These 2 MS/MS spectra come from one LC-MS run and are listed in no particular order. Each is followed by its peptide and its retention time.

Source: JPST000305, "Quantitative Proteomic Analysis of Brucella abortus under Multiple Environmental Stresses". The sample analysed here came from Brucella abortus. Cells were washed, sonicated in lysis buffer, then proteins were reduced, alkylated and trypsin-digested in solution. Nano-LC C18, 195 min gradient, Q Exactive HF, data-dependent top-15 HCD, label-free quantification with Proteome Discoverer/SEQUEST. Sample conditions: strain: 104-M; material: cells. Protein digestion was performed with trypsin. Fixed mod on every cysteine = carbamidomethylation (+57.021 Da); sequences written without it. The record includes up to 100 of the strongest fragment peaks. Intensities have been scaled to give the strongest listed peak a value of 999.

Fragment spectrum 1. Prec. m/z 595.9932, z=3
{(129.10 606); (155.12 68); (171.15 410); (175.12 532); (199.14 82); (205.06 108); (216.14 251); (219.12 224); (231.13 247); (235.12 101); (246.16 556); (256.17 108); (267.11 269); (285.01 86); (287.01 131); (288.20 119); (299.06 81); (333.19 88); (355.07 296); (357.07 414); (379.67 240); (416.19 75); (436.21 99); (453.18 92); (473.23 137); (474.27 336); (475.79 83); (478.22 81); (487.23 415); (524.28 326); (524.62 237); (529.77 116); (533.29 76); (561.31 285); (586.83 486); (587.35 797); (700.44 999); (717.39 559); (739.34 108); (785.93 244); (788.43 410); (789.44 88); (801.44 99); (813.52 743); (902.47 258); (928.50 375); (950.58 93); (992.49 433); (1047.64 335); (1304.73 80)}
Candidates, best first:
1. SKHEADAPHLLIVEAR (almost certain)
Ions assigned: {"y1": 175.12, "b2": 216.14, "int. PH": 235.12, "y2": 246.16, "int. HE": 267.11, "int. HEAD": 453.18, "y4": 474.27, "y8 2+": 475.79, "b9 2+": 487.23, "y5": 587.35, "y6": 700.44, "y13 2+": 717.39, "b7": 739.34, "y14 2+": 785.93, "y7": 813.52, "y8": 950.58, "y9": 1047.64, "y12": 1304.73}
tR = 36.2 min

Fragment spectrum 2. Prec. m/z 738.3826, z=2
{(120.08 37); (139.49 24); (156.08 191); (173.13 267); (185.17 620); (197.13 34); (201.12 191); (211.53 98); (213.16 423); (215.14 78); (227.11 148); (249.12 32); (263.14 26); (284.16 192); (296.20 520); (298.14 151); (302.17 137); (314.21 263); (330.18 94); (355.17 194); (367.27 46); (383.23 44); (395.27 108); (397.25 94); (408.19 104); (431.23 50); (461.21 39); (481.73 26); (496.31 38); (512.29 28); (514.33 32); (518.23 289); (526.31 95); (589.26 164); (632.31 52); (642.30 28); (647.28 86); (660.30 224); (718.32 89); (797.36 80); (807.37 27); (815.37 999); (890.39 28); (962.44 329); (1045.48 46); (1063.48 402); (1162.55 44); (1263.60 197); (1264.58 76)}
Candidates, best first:
1. VITVTFPAEYGAAH (almost certain)
Ions assigned: {"imm(F)": 120.08, "y1": 156.08, "int. TV-CO": 173.13, "a2": 185.17, "int. IT-H2O": 197.13, "int. TV": 201.12, "b2": 213.16, "int. IT": 215.14, "y2": 227.11, "int. TF": 249.12, "int. TVT-H2O": 284.16, "b3-H2O": 296.20, "int. PAE": 298.14, "int. TVT": 302.17, "b3": 314.21, "y4": 355.17, "b4-H2O": 395.27, "y8 2+": 408.19, "y9 2+": 481.73, "b5-H2O": 496.31, "b5": 514.33, "y5": 518.23, "int. PAEYGA": 589.26, "y12 2+": 632.31, "y6": 647.28, "y7": 718.32, "y8-H2O": 797.36, "y8": 815.37, "y9": 962.44, "y10-H2O": 1045.48, "y10": 1063.48, "y11": 1162.55, "y12": 1263.60}
tR = 56.2 min